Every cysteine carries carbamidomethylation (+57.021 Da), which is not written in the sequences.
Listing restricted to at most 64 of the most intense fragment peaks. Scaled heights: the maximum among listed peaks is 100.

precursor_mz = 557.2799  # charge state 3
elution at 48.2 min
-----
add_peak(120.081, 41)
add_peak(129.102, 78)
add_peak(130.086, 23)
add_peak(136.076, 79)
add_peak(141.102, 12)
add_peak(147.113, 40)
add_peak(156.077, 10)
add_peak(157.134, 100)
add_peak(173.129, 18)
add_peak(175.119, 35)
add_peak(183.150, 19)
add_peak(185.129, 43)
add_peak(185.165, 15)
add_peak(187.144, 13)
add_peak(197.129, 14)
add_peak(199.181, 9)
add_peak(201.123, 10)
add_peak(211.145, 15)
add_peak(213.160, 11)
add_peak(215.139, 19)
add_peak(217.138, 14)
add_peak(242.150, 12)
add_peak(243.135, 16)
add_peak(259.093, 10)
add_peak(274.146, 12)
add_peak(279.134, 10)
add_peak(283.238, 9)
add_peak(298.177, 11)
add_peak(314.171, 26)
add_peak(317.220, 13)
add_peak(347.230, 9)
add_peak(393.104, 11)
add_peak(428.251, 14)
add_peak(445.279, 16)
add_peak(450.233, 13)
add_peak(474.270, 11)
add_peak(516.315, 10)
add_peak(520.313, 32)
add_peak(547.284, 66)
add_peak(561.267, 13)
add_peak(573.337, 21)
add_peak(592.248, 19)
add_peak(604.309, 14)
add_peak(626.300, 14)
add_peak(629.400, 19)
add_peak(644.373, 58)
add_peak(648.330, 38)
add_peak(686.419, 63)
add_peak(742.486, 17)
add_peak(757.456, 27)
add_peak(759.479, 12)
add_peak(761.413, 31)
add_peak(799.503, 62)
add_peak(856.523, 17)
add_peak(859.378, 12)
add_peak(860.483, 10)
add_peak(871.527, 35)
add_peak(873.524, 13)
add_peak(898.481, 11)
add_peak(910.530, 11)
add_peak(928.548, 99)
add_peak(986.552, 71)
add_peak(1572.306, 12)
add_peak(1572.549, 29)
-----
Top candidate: YQGNEFAVITPSTSR
Assignment confidence: near certain
Mods: none | Precursor error: +4.3 ppm | Matched intensity: 21% | Bonds covered: 7 of 14 | Observed mass: 1668.818 Da
Interpreted peaks: Y immonium (136.08); y5+ (547.28); F immonium (120.08); y6+ (648.33); y1+ (175.12); y7+ (761.41); y11++ (604.31); y4+ (450.23); y5++ (274.15); y8+ (860.48)
Probably mixed in: AIELLQQGIK (2+), giving y1+ (147.11); b2+ (185.13); b3+ (314.17); y3+ (317.22); y4+ (445.28); y5+ (573.34); y6+ (686.42); y7+ (799.50); y8+ (928.55)

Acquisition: The sample: organism: Treponema phagedenis; material: cell pellet. Enzymatic digestion was performed using trypsin. The mass spectrometer used for acquisition was Q Exactive.